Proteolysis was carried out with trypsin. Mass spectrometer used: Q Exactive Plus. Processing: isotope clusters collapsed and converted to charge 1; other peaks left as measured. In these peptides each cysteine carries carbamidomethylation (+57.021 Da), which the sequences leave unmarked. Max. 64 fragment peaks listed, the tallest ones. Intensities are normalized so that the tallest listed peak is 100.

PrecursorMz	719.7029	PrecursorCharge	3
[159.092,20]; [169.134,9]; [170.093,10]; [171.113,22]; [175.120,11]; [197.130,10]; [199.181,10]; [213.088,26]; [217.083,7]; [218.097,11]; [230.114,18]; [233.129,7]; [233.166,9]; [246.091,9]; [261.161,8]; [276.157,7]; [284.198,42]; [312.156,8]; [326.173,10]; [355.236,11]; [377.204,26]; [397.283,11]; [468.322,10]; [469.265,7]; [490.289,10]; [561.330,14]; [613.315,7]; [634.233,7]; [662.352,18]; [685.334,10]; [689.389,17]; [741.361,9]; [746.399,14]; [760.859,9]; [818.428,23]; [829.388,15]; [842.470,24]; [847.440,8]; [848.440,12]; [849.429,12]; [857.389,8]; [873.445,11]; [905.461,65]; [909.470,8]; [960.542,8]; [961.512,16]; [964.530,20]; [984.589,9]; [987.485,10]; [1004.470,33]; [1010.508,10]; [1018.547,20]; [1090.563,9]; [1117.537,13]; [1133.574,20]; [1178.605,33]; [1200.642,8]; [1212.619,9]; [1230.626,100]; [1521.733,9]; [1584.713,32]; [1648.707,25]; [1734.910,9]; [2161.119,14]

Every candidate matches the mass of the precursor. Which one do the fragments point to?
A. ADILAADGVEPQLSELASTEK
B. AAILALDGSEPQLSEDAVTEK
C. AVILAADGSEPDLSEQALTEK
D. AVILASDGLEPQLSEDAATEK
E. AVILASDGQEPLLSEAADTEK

It is C, AVILAADGSEPDLSEQALTEK.

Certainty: firm, 99%
Ions assigned:
m/z 171.113: b2
m/z 276.157: y2
m/z 284.198: b3
m/z 326.173: PDL internal
m/z 377.204: y3
m/z 397.283: b4
m/z 468.322: b5
m/z 490.289: y4
m/z 561.330: y5
m/z 689.389: y6
m/z 818.428: y7
m/z 905.461: y8
m/z 909.470: b10-18
m/z 1018.547: y9
m/z 1133.574: y10
m/z 1212.619: y11-18
m/z 1230.626: y11